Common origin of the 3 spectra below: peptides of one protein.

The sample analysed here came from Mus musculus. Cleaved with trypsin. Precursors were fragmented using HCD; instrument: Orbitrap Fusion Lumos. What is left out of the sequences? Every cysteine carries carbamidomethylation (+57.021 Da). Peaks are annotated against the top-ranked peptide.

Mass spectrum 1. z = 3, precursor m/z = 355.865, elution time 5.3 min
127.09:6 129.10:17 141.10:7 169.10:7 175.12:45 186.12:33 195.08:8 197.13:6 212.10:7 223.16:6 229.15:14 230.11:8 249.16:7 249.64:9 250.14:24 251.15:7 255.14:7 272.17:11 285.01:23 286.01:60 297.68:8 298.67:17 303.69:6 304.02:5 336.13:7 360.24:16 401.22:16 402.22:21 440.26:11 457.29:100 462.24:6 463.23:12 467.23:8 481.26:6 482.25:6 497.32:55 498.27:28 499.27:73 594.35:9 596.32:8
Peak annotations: 457.29 -> y4 | 175.12 -> y1 | 360.24 -> y3 | 229.15 -> y4^2 | 440.26 -> y4-NH3 | 594.35 -> y5 | 297.68 -> y5^2 | 230.11 -> b2 | 212.10 -> b2-H2O
Proposed sequence: TQELHPGKR (confidence 99%)

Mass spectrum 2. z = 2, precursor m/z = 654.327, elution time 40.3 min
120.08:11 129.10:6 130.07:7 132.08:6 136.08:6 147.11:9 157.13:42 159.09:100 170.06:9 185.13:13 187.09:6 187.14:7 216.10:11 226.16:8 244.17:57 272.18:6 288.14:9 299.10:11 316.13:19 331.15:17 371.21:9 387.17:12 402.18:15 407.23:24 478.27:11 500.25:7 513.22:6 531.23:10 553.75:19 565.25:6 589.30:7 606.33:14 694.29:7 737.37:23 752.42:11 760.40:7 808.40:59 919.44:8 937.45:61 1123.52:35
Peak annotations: 159.09 -> imm W | 937.45 -> y8 | 808.40 -> y7 | 244.17 -> y2 | 157.13 -> a2 | 1123.52 -> y9 | 407.23 -> y3 | 737.37 -> y6 | 553.75 -> y9-NH3^2 | 316.13 -> int. WE | 331.15 -> int. AMQ | 402.18 -> int. AMQA | 606.33 -> y5 | 185.13 -> b2 | 387.17 -> int. WEA | 478.27 -> y4 | 288.14 -> int. WE-CO | 147.11 -> y1 | 919.44 -> y8-H2O | 226.16 -> y2-H2O | 589.30 -> y5-NH3 | 500.25 -> b4 | 136.08 -> imm Y | 129.10 -> y1-H2O
Proposed sequence: ALWEAMQAYPK (confidence 99%)

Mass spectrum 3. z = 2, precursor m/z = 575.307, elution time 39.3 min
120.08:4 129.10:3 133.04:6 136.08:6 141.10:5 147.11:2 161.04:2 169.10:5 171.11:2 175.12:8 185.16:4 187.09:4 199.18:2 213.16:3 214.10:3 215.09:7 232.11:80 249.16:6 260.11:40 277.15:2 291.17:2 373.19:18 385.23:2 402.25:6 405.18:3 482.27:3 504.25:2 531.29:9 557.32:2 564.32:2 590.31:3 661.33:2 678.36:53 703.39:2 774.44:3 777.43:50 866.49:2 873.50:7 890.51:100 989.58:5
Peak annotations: 890.51 -> y7 | 232.11 -> a2 | 678.36 -> y5 | 777.43 -> y6 | 260.11 -> b2 | 373.19 -> b3 | 531.29 -> y4 | 175.12 -> y1 | 402.25 -> y3 | 133.04 -> a1 | 989.58 -> y8 | 185.16 -> int. VL-CO | 120.08 -> imm F | 213.16 -> int. VL | 661.33 -> y5-NH3 | 504.25 -> int. VFEQ
Proposed sequence: CVLVFEQVR (confidence 99%)

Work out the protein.
Sterol O-acyltransferase 2 (Soat2, O88908).

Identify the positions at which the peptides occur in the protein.
ALWEAMQAYPK (66-76), TQELHPGKR (92-100), CVLVFEQVR (233-241).

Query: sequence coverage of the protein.
Residues covered: 29; residues in the protein: 525; coverage: 6%.